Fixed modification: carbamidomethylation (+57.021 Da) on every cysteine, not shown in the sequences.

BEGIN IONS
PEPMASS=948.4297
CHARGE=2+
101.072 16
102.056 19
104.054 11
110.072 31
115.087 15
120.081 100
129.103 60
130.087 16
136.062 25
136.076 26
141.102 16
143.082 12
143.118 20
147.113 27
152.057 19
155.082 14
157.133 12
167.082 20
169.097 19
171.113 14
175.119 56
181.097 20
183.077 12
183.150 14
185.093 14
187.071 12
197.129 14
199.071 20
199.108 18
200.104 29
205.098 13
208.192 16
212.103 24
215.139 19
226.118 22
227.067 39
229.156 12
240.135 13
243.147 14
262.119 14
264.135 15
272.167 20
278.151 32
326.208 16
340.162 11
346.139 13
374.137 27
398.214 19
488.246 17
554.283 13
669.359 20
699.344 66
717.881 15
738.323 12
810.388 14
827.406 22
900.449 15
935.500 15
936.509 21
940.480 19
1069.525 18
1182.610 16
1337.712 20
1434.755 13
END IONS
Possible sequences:
1. AQAS[Phospho]FELEIQPNPSER: 0.99
Modified residues: phosphorylation on S4; Monoisotopic mass: 1894.8462 Da; Taxon: Neurospora crassa; Stretches of unproven order: A1-Q2, A3-E6, P11-N12, P13-E15
Explained peaks: {"101.072": "Imm-Q", "102.056": "Imm-E", "120.081": "Imm-F", "175.119": "y1", "183.077": "b2-NH3", "200.104": "b2", "243.147": "a3", "340.162": "b4-H3PO4", "488.246": "y4", "699.344": "y6", "827.406": "y7", "940.480": "y8", "1069.525": "y9", "1182.610": "y10"}

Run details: The analysed material came from Neurospora crassa. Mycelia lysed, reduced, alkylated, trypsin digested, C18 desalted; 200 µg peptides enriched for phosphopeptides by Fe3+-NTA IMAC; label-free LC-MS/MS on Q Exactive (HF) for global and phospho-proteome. The peptides come from proteins digested with trypsin.